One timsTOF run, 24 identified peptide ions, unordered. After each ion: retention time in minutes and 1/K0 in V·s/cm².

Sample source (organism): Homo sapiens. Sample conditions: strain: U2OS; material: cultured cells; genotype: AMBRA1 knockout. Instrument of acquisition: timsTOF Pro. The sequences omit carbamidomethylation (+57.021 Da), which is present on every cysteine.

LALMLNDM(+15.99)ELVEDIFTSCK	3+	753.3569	39.4	0.990
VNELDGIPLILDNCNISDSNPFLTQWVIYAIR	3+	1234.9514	45.7	1.167
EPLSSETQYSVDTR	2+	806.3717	13.2	1.038
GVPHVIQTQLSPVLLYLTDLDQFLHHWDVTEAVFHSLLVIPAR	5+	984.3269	46.9	1.157
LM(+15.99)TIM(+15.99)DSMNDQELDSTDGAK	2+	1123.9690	16.9	1.222
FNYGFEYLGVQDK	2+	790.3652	24.1	1.047
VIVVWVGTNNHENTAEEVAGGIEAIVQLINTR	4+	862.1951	44.8	1.081
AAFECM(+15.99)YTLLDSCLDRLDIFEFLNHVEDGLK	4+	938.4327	42.3	1.089
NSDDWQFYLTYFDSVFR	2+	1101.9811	41.1	1.207
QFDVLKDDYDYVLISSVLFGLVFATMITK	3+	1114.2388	47.2	1.132
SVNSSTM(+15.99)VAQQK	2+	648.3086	0.5	0.935
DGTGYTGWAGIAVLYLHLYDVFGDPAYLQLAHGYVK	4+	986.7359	46.2	1.101
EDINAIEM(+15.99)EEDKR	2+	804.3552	11.6	1.074
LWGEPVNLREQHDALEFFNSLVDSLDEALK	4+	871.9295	45.1	0.939
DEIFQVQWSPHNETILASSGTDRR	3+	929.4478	23.9	1.113
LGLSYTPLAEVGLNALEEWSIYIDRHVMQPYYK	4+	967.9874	46.9	1.097
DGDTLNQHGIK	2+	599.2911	5.5	0.897
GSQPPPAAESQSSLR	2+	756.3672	7.8	1.028
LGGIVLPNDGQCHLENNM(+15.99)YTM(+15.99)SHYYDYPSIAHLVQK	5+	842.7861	25.4	1.034
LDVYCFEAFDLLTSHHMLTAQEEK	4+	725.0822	32.2	0.975
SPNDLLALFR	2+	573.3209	29.9	0.892
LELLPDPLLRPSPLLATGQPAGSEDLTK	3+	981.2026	32.6	1.028
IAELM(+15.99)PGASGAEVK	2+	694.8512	13.0	1.003
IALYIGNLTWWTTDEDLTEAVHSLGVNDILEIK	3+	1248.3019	44.6	1.148